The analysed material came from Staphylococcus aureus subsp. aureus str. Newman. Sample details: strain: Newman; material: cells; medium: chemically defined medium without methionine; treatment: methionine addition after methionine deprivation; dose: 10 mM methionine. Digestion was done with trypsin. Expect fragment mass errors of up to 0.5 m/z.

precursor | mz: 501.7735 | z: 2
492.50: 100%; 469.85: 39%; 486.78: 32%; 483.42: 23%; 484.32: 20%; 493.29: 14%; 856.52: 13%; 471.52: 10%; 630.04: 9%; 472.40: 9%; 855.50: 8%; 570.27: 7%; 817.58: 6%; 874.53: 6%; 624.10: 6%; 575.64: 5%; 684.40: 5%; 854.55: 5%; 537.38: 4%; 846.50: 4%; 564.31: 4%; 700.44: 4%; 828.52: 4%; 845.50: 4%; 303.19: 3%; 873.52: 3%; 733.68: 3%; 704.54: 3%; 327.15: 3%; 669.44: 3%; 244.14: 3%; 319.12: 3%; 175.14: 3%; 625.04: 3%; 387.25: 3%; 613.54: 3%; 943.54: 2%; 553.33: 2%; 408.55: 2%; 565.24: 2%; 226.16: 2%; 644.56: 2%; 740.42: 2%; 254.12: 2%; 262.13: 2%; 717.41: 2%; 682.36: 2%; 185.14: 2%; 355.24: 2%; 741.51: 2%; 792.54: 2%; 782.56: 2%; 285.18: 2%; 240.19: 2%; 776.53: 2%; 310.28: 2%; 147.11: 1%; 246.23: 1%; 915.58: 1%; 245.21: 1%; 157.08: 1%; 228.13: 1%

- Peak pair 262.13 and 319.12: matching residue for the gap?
  Subtraction gives 56.99, which matches the residue mass of glycine (G) (57.02).

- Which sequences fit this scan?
  RPLAVM(+15.99)GDK
Estimated confidence: very high
Runners-up: none close

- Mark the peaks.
  147.11 y1 +K; 262.13 y2 +D; 319.12 y3 +G; 846.50 y8; 254.12 b2 +RP; 537.38 b5 +LAV; 684.40 b6 +M(+15.99); 856.52 b8 +GD; 244.14 y2-H2O; 226.16 a2; 492.50 p-H2O++

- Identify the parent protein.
  Uncharacterized protein (NWMN_0775, A0A0H3KF92), residues 94 to 102.

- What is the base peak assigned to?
  m/z 492.50: p-H2O++, the whole peptide after loss of water.